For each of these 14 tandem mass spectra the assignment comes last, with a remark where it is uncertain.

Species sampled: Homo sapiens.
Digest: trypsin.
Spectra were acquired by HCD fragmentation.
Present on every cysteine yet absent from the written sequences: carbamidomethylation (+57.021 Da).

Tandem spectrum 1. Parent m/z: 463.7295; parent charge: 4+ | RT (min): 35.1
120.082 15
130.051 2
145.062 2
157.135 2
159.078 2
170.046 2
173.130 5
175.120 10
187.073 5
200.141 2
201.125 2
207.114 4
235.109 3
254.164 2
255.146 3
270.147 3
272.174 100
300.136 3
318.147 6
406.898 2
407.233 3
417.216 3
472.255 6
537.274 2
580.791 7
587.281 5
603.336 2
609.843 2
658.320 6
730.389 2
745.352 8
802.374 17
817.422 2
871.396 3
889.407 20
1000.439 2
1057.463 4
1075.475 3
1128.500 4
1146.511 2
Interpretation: FSTVAGESGSADTVRDPR [probable, 90%]
Modifications: none
Formula: C76H122N24O30
Calculated monoisotopic mass: 1850.8759 Da
Mass error: +7.0 ppm
Cleavages seen: 5 of 17
Protein match: Catalase (CAT, P04040)
Taxon: Homo sapiens
Peak assignments:
120.08 F immonium
145.06 internal-SG
159.08 internal-SA
173.13 internal-TV-28
175.12 y1
187.07 internal-GE
201.13 internal-TV
207.11 a2
235.11 b2
254.16 y2-18
255.15 y2-17
272.17 y2
318.15 b3-18
417.22 b4-18
472.26 internal-DTVR
537.27 y10^2
580.79 y11^2

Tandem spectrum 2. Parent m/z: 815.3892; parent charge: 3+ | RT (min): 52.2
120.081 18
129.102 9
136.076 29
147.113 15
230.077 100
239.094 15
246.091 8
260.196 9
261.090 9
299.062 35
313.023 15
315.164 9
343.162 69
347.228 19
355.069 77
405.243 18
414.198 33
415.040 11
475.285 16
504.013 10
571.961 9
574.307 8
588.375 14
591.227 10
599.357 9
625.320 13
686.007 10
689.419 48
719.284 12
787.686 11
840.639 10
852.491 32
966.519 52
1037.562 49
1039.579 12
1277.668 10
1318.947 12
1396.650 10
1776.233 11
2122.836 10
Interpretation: DNLAQQSFNMEQANYTIQSLK picked at isotope +1 [probable, 85%]; or something else [outside chance, 15%]
Modifications: none
Formula: C104H163N29O37S
Calculated monoisotopic mass: 2442.1485 Da
Cleavages seen: 12 of 20
Protein match: Charged multivesicular body protein 5 (CHMP5, Q9NZZ3)
Taxon: Homo sapiens
Peak assignments:
120.08 F immonium
129.10 y1-18
136.08 Y immonium
147.11 y1
230.08 b2
246.09 internal-NM
260.20 y2
261.09 internal-ME
315.16 a3
343.16 b3
347.23 y3
414.20 b4
475.29 y4
574.31 y10-18^2
588.38 y5
689.42 y6
852.49 y7
966.52 y8
1037.56 y9

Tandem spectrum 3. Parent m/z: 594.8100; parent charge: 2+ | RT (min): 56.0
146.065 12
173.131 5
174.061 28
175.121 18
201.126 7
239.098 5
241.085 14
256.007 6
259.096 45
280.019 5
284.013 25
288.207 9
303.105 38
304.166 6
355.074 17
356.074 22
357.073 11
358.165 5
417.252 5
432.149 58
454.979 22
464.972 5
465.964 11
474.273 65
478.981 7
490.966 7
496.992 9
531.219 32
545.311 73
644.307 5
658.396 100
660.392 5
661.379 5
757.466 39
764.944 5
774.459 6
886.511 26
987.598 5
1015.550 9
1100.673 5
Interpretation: (carb)-MQEVIAGLER [secure, 99%]
Modifications: carbamylation on the N-terminus
Formula: C49H85N15O17S
Calculated monoisotopic mass: 1187.5969 Da
Mass error: +7.2 ppm
Cleavages seen: 8 of 9
Protein match: Putative cleavage and polyadenylation specificity factor subunit 4-like protein (CPSF4L, A6NMK7)
Taxon: Homo sapiens
Peak assignments:
175.12 y1
304.17 y2
417.25 y3
474.27 y4
545.31 y5
658.40 y6
757.47 y7
886.51 y8

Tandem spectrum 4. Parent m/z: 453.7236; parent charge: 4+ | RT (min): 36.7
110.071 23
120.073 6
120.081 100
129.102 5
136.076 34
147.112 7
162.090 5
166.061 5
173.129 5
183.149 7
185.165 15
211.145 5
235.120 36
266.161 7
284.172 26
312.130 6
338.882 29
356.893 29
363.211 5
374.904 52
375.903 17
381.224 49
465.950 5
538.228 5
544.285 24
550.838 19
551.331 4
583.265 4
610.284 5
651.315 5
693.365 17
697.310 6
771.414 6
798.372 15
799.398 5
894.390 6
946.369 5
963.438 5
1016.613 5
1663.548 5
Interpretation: FSSHPLENENIYPHK [probable, 90%]
Modifications: none
Formula: C82H118N22O25
Calculated monoisotopic mass: 1810.8638 Da
Mass error: +0.8 ppm
Cleavages seen: 6 of 14
Protein match: Uncharacterized protein C1orf141 (C1orf141, Q5JVX7)
Taxon: Homo sapiens
Peak assignments:
110.07 H immonium
120.08 F immonium
129.10 y1-18
136.08 Y immonium
147.11 y1
183.15 internal-PL-28
211.15 internal-PL
235.12 internal-HP
266.16 y2-18
284.17 y2
312.13 internal-SSH
363.21 y3-18
381.22 y3
544.29 y4
651.32 b6-18
697.31 internal-PLENEN
771.41 y6
798.37 b7

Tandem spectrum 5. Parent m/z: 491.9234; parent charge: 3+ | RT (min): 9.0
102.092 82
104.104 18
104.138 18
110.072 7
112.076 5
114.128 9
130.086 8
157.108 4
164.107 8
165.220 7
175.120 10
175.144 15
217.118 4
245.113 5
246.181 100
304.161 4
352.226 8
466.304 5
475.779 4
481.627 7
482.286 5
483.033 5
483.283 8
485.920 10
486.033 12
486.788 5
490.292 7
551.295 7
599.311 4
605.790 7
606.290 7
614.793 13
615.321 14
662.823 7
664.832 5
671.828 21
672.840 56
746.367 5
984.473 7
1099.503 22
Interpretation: QDEETVRKLQ(deam)AR [outside chance, 20%]; or Q(deam)DEETVRKLQAR [outside chance, 20%]; or QDEETVRKLQAR picked at isotope +1 [outside chance, 10%]; or something else [uncertain, 50%]
Peak assignments (best match):
157.11 y1-18
175.12 y1
485.92 prec-18^3
606.29 b10-17^2
664.83 y11-17^2

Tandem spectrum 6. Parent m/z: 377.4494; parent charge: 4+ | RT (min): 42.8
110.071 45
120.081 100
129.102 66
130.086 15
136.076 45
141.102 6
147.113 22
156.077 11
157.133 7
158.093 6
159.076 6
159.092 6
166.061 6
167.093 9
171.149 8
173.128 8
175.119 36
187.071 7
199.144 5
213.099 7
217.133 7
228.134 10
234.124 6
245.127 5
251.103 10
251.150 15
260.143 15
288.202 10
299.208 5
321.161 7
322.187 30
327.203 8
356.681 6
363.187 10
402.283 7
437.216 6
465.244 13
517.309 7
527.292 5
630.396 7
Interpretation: (carb)-MIKPFFHSLSEK [probable, 90%]
Modifications: carbamylation on the N-terminus
Formula: C70H107N17O18S
Calculated monoisotopic mass: 1505.7701 Da
Mass error: -1.0 ppm
Cleavages seen: 3 of 11
Protein match: Thioredoxin (TXN, P10599)
Taxon: Homo sapiens
Peak assignments:
110.07 H immonium
120.08 F immonium
129.10 y1-18
130.09 y1-17
147.11 y1
234.12 y6^3
260.14 a2
363.19 y3

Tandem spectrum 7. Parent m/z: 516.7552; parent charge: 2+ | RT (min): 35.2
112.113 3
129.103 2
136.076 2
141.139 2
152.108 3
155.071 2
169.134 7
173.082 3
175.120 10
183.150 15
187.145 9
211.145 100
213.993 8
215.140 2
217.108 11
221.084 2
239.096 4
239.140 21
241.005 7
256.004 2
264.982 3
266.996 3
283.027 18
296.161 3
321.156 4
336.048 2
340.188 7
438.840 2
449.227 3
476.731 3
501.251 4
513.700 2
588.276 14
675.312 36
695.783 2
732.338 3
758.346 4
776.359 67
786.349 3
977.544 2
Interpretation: (ac)-TITSSYYR [secure, 99%]
Modifications: acetylation on the N-terminus
Formula: C46H69N11O16
Calculated monoisotopic mass: 1031.4924 Da
Mass error: +3.4 ppm
Cleavages seen: 5 of 7
Peak assignments:
136.08 Y immonium
175.12 y1
187.15 internal-IT-28
215.14 internal-IT
239.14 b2-18
321.16 y2-17
340.19 b3-18
501.25 y3
588.28 y4
675.31 y5
758.35 y6-18
776.36 y6

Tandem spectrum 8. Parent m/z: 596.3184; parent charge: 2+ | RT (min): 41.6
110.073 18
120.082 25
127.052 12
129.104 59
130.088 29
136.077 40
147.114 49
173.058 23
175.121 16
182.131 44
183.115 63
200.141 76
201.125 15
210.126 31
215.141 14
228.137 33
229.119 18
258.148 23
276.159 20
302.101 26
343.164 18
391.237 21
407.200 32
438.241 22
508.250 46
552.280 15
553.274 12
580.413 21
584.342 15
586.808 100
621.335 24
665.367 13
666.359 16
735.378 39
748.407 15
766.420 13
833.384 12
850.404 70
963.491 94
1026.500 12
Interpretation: QVLDNLTMEK picked at isotope +1 [probable, 90%]
Modifications: none
Formula: C50H87N13O18S
Calculated monoisotopic mass: 1189.6013 Da
Cleavages seen: 8 of 9
Peak assignments:
129.10 y1-18
130.09 y1-17
147.11 y1
200.14 a2
201.13 internal-LD-28
210.13 b2-18
215.14 internal-LT
228.14 b2
229.12 internal-LD
258.15 y2-18
276.16 y2
343.16 internal-LDN
407.20 y3
438.24 b4-18
508.25 y4
552.28 b5-18
553.27 b5-17
586.81 prec-18^2
621.34 y5
665.37 b6-18
666.36 b6-17
735.38 y6
766.42 b7-18
833.38 y7-17
850.40 y7
963.49 y8
1026.50 b9-18

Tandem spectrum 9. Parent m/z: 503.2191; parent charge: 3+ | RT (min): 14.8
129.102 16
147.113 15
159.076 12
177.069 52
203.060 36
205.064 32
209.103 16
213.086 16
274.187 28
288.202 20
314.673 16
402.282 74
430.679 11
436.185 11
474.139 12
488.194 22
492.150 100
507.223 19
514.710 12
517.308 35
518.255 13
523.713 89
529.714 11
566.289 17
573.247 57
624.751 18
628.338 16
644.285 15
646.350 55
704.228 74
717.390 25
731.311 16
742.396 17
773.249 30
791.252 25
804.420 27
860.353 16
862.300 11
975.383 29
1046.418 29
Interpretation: (ac)-CDSSPDSAEDVRK [probable, 90%]
Modifications: acetylation on the N-terminus
Formula: C58H94N18O27S
Calculated monoisotopic mass: 1506.6257 Da
Mass error: +6.5 ppm
Cleavages seen: 6 of 12
Protein match: Alpha-2-HS-glycoprotein (AHSG, P02765)
Taxon: Homo sapiens
Peak assignments:
129.10 y1-18
147.11 y1
314.67 y5-18^2
402.28 y3
517.31 y4
628.34 y5-18
646.35 y5
717.39 y6
791.25 b7
804.42 y7

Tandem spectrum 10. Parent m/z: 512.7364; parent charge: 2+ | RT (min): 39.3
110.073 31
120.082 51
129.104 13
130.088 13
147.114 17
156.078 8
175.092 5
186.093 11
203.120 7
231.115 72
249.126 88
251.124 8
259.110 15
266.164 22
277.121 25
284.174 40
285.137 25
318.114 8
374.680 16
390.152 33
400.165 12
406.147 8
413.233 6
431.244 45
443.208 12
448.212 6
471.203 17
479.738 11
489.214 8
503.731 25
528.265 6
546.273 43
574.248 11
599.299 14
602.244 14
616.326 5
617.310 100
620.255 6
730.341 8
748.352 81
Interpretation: EFMAN(deam)FHK [secure, 99%]
Modifications: deamidation on N5
Formula: C47H65N11O13S
Calculated monoisotopic mass: 1023.4484 Da
Mass error: +9.6 ppm
Cleavages seen: 7 of 7
Protein match: Beta-1,4-galactosyltransferase 4 (B4GALT4, O60513)
Taxon: Homo sapiens
Peak assignments:
110.07 H immonium
120.08 F immonium
129.10 y1-18
130.09 y1-17
147.11 y1
249.13 a2
259.11 b2-18
266.16 y2-18
277.12 b2
284.17 y2
285.14 internal-FH
318.11 internal-MAN(deam)
374.68 y6^2
390.15 b3-18
400.17 internal-N(deam)FH
413.23 y3-18
431.24 y3
448.21 y7^2
471.20 internal-AN(deam)FH
503.73 prec-18^2
528.27 y4-18
546.27 y4
617.31 y5
748.35 y6

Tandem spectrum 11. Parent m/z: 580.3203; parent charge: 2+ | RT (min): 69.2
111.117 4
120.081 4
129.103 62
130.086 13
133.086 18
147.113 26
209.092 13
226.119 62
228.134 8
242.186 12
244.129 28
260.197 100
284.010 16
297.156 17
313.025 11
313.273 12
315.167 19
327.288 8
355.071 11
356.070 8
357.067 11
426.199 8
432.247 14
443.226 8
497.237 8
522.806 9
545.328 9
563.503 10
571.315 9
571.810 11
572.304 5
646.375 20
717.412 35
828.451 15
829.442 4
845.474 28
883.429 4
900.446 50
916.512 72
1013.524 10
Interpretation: DKAQATLGDLK [secure, 99%]
Modifications: none
Formula: C49H86N14O18
Calculated monoisotopic mass: 1158.6245 Da
Mass error: +1.4 ppm
Cleavages seen: 9 of 10
Protein match: Complexin-3 (CPLX3, Q8WVH0)
Taxon: Homo sapiens
Peak assignments:
129.10 y1-18
130.09 y1-17
147.11 y1
226.12 b2-18
242.19 y2-18
244.13 b2
260.20 y2
297.16 b3-18
315.17 b3
426.20 b4-17
432.25 y4
443.23 b4
497.24 b5-17
522.81 y10^2
545.33 y5
571.32 prec-18^2
571.81 prec-17^2
646.38 y6
717.41 y7
828.45 y8-17
845.47 y8
900.45 b9
916.51 y9
1013.52 b10

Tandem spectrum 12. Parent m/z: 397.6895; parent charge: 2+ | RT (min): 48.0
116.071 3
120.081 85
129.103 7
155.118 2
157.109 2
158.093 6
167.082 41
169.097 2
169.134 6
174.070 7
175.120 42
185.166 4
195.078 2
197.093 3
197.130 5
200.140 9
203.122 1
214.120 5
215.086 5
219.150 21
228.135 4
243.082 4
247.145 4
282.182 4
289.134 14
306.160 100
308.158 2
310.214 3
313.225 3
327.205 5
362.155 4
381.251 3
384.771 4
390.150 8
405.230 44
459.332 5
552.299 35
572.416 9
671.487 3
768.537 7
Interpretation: (pyro)-QMFVMR [probable, 90%]
Modifications: cyclisation to pyroglutamate on the N-terminus
Formula: C35H55N9O8S2
Calculated monoisotopic mass: 793.3615 Da
Mass error: +3.7 ppm
Cleavages seen: 4 of 5
Protein match: Septin-11 (SEPTIN11, Q9NVA2)
Taxon: Homo sapiens
Peak assignments:
120.08 F immonium
157.11 y1-18
158.09 y1-17
175.12 y1
215.09 a2
219.15 internal-FV-28
243.08 b2
247.15 internal-FV
289.13 y2-17
306.16 y2
362.16 a3
390.15 b3
405.23 y3
552.30 y4

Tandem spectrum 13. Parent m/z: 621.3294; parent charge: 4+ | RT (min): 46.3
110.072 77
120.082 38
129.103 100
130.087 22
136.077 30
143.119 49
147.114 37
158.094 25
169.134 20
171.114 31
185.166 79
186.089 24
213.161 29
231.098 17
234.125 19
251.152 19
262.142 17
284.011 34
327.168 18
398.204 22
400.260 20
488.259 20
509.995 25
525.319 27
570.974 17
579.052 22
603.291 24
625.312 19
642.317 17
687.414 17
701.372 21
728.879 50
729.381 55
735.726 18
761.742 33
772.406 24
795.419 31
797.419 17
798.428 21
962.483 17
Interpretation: AVKNFTEVHPDYGSHIQALLDK [probable, 90%]
Modifications: none
Formula: C112H172N30O34
Calculated monoisotopic mass: 2481.2652 Da
Mass error: +9.4 ppm
Cleavages seen: 7 of 21
Protein match: Catalase (CAT, P04040)
Taxon: Homo sapiens
Peak assignments:
110.07 H immonium
120.08 F immonium
129.10 y1-18
130.09 y1-17
136.08 Y immonium
143.12 a2
147.11 y1
171.11 b2
262.14 y2
687.41 y6
728.88 y13^2
729.38 y13^2 isotope
772.41 b7-18
797.42 y14^2
962.48 b17^2

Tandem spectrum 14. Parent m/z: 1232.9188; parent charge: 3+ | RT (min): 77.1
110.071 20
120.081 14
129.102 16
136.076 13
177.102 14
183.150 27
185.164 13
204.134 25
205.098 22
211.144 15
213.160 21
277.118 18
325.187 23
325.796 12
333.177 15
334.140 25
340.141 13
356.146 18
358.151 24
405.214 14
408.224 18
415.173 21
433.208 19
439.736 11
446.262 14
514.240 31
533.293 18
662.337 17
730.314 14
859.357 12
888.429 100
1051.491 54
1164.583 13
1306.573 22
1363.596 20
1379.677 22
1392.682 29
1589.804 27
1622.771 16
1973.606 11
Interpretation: YGHGVSEEDKGFGPIFEEQPINTIYPEESLEGK picked at isotope +1 [probable, 90%]
Modifications: none
Formula: C166H243N39O57
Calculated monoisotopic mass: 3694.7315 Da
Cleavages seen: 17 of 32
Protein match: Contactin-1 (CNTN1, Q12860)
Taxon: Homo sapiens
Peak assignments:
110.07 H immonium
120.08 F immonium
129.10 y1-18
136.08 Y immonium
177.10 internal-GF-28
183.15 internal-PI-28
204.13 y2
205.10 internal-GF
211.14 internal-PI
277.12 internal-FE
325.19 internal-PIN
333.18 y3
340.14 b3-18
356.15 internal-PEE
358.15 b3
415.17 b4
446.26 y4
514.24 b5
533.29 y5
662.34 y6
730.31 b7
859.36 b8
888.43 y8
1051.49 y9
1164.58 y10
1306.57 b12
1363.60 b13
1379.68 y12
1589.80 y14